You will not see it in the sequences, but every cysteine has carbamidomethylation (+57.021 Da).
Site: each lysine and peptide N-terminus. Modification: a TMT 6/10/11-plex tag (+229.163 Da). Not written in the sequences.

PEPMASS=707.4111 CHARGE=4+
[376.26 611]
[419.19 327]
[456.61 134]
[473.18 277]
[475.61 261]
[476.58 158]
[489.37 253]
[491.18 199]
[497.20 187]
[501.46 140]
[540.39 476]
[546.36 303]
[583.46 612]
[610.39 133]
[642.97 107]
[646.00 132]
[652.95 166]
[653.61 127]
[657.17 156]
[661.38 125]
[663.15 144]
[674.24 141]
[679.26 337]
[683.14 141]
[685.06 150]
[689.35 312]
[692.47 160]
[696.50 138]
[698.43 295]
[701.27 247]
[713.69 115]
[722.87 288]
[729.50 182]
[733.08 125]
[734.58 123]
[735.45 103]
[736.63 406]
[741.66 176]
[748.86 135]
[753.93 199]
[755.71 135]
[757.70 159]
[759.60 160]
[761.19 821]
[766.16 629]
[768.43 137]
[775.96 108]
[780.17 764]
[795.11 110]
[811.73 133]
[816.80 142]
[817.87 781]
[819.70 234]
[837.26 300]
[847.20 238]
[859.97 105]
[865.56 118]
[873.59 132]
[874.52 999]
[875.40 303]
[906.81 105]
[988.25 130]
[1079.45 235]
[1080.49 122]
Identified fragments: y_1 376.26, y_2 489.37, y_3 546.36, y_4 661.38, y_14²⁺ 874.52, y_14³⁺ 583.46, b_6 766.16, b_7 837.26, b_9 1079.45, b_11²⁺ 652.95, b_13²⁺ 753.93, b_15²⁺ 859.97, a_3 473.18, b_9 13C 1080.49
Top candidate: GTLPPAALEPQTTVIHNPVDGIK
How sure: 0.90
PTMs: only the fixed ones
Calculated mass: 2825.6057 Da
Error: +3.4 ppm
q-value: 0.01
From protein: Calcium/calmodulin-dependent protein kinase type II subunit beta (CAMK2B, Q13554)
Protein positions: 370-392
Taxon: Homo sapiens

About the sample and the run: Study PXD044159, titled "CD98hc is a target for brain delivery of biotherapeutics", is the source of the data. Source species: Homo sapiens. Proteins were cut into peptides with trypsin. Instrument and fragmentation method: Orbitrap Fusion, CID. Low-resolution MS/MS; allow 0.5 m/z on fragment masses.